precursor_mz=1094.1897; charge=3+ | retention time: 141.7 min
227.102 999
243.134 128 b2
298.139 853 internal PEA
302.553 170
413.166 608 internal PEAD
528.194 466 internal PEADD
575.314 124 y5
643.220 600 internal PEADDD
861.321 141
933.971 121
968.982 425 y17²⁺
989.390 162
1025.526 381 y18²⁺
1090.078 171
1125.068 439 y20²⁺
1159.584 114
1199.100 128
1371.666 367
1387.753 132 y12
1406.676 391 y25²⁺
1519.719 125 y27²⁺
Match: ELPEADDDFAQIASEFDTIAELRESLAER
Match probability: 0.90
PTMs: none
Chemical formula: C141H218N36O54
Calculated mass: 3279.5419 Da
Matched intensity: 66%
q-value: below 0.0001
Source protein: Trigger factor (tig, A0AAD3X5Z6)
Location: 244-272
Neutral mass: 3279.547 Da
Stretches of unproven order: E1-L2, P3-E4, A5-F9, A10-Q11, A13-D17, T18-E24, S25-R29

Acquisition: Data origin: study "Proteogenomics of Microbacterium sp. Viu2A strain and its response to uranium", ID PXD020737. The analysed material came from Microbacterium sp. enzyme=trypsin. Run on Q Exactive HF.